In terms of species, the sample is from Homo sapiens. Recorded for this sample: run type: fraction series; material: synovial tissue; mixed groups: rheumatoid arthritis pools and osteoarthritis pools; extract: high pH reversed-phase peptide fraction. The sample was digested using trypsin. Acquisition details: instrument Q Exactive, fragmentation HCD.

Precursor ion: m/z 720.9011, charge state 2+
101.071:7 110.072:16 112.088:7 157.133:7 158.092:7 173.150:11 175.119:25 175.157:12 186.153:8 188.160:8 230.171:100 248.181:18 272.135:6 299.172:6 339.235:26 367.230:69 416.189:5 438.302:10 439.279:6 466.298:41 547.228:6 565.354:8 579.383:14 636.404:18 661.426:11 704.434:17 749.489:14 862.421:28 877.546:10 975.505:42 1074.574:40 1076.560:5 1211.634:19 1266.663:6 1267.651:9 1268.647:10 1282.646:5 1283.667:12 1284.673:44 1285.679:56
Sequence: (tmt)-HVIGLQMGSNR
Match confidence: confident, 99%
Formula: C58[13C]4H106N19[15N]O17S; Monoisotopic mass: 1439.7870 Da; Precursor mass error: +0.4 ppm; Intensity explained: 65%; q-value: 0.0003; Protein: Transgelin (TAGLN, Q01995); Species: Homo sapiens; Observed mass: 1439.788 Da; Order not shown by the fragments: M7-N10
Interpreted peaks: 175.119 [y(1)] | 862.421 [y(8)] | 975.505 [y(9)] | 1074.574 [y(10)] | 367.230 [b(1)] | 466.298 [b(2)] | 579.383 [b(3)] | 636.404 [b(4)] | 749.489 [b(5)] | 877.546 [b(6)] | 439.279 [b(6)++] | 158.092 [y(1)-NH3] | 272.135 [y(2)-NH3] | 416.189 [y(4)-NH3] | 547.228 [y(5)-NH3] | 339.235 [a(1)] | 438.302 [a(2)] | 299.172 [int GLQ] | 101.071 [imm(Q)] | 110.072 [imm(H)] | 112.088 [imm(R-NH3)] | 230.171 [tag ion]